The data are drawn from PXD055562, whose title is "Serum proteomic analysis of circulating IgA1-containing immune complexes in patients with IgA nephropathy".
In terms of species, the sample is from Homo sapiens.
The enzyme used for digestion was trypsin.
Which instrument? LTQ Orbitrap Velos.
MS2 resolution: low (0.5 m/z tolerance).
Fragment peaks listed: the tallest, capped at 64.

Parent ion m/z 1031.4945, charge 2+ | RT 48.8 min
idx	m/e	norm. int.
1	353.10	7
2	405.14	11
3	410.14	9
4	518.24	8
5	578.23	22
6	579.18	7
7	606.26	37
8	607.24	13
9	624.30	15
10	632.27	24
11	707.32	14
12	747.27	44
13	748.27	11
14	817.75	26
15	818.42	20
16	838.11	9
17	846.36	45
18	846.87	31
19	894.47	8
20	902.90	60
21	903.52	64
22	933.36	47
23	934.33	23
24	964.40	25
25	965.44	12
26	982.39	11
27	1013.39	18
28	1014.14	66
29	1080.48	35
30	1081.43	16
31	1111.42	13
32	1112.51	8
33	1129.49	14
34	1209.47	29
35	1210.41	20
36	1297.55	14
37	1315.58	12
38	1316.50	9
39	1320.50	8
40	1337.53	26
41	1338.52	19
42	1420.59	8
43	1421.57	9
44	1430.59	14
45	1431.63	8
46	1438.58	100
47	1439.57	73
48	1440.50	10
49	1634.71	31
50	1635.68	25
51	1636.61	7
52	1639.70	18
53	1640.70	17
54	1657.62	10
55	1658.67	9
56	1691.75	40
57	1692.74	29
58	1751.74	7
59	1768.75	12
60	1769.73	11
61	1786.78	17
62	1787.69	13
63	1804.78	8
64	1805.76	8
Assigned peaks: b3-H2O 353.10, y3 405.14, b4-H2O 410.14, y4 518.24, b6-H2O 606.26, b6 624.30, y5 632.27, b7-H2O 707.32, y6 747.27, y6 iso1 748.27, y13(2+) 817.75, y14(2+) 846.36, y15(2+) 902.90, y7 933.36, y7 iso1 934.33, b9-H2O 964.40, b9 982.39, y8 1080.48, y8 iso1 1081.43, b10-H2O 1111.42, b10-H2O iso1 1112.51, b10 1129.49, y9 1209.47, y9 iso1 1210.41, b11-H2O 1297.55, b11 1315.58, b11 iso1 1316.50, y10-NH3 1320.50, y10 1337.53, y10 iso1 1338.52, y11-H2O 1420.59, y11-NH3 1421.57, b12 1430.59, b12 iso1 1431.63, y11 1438.58, y11 iso1 1439.57, y13 1634.71, y13 iso1 1635.68, b14-H2O 1639.70, b14 1657.62, b14 iso1 1658.67, y14 1691.75, y14 iso1 1692.74, b15-H2O 1768.75, b15 1786.78, b15 iso1 1787.69, y15 1804.78, y15 iso1 1805.76
Best candidate: EQLGPVTQEFWDNLEKE, almost certain
Chemical formula: C92H136N22O32
Backbone bonds with an ion: 13 of 16
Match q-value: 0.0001
Cleavage: one end was not made by the enzyme
Stretches of unproven order: E1-Q2, P5-V6, K16-E17